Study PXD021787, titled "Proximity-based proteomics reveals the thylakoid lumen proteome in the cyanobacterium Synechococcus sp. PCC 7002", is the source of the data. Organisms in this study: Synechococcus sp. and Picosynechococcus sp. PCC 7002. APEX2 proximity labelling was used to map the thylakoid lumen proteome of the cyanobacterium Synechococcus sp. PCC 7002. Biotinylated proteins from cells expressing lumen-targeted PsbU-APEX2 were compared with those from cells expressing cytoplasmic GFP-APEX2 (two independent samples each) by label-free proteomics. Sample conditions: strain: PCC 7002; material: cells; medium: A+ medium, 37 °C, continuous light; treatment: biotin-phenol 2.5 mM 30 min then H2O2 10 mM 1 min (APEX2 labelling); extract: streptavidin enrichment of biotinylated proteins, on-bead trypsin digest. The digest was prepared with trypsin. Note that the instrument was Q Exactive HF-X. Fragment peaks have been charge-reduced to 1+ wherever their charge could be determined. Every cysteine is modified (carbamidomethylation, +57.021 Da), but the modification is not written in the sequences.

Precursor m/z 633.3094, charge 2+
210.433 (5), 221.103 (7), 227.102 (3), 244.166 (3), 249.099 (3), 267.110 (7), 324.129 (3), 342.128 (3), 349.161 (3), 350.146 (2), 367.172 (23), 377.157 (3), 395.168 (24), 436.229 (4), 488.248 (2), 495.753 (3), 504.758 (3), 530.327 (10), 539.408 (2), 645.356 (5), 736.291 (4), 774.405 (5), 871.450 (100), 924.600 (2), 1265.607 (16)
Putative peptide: AGEHPEDILER (prob. 99%)
Modifications: none | Molecular formula: C53H84N16O20 | Calculated mass: 1264.6048 Da | Precursor error: -0.4 ppm | Share of listed intensity explained: 90% | Precursor neutral mass: 1264.604 Da | Residues whose order the peaks leave open: A1-E3, I8-R11
Fragment assignments: 227.102 is internal-PE | 249.099 is internal-EH-18 | 267.110 is internal-EH | 324.129 is internal-GEH | 342.128 is internal-PED | 367.172 is a4 | 377.157 is b4-18 | 395.168 is b4 | 436.229 is y7^2+ | 495.753 is y8-18^2+ | 504.758 is y8^2+ | 530.327 is y4 | 645.356 is y5 | 736.291 is b7 | 774.405 is y6 | 871.450 is y7 | 1265.607 is prec